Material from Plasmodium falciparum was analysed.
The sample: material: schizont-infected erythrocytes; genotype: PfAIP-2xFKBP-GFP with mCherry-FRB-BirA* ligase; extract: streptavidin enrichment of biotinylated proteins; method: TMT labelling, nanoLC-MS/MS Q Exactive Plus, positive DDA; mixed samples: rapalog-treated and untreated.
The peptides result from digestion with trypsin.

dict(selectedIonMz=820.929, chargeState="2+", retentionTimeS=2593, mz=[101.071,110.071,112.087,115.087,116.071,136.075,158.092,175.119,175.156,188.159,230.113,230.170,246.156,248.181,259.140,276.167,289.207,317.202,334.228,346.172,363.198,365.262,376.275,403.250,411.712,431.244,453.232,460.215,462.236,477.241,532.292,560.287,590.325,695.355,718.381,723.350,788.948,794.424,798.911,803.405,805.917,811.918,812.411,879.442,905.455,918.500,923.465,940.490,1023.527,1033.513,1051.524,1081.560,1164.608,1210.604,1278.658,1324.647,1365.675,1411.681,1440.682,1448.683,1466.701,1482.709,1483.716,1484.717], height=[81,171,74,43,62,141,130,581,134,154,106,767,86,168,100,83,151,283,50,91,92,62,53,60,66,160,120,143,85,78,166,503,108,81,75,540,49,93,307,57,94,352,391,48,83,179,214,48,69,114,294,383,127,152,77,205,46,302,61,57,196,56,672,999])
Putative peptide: (+229.16)-SNEYVTQLNSTR
Match probability: 0.99
Molecular formula: C66[13C]4H114N19[15N]O25
Intensity explained: 63%
Bond coverage: 10 of 11
Source protein: Importin subunit alpha (Q7KAV0)
Position in protein: 102-113
Taxon: Plasmodium falciparum
Fragment ions: 101.071 (Imm-Q), 112.087 (Imm-R-NH3), 136.075 (Imm-Y), 158.092 (y1-NH3), 175.119 (y1), 230.113 (int. TQ), 230.170 (cleaved tag), 259.140 (y2-NH3), 276.167 (y2), 289.207 (a1), 317.202 (b1), 346.172 (y3-NH3), 363.198 (y3), 403.250 (a2), 431.244 (b2), 460.215 (y4-NH3), 477.241 (y4), 532.292 (a3), 560.287 (b3), 590.325 (y5), 695.355 (a4), 718.381 (y6), 723.350 (b4), 811.918 (prec-H2O++), 812.411 (prec-NH3++), 905.455 (b6-H2O), 918.500 (y8), 923.465 (b6), 1023.527 (a7), 1033.513 (b7-H2O), 1051.524 (b7), 1081.560 (y9), 1164.608 (b8), 1210.604 (y10), 1278.658 (b9), 1324.647 (y11), 1365.675 (b10)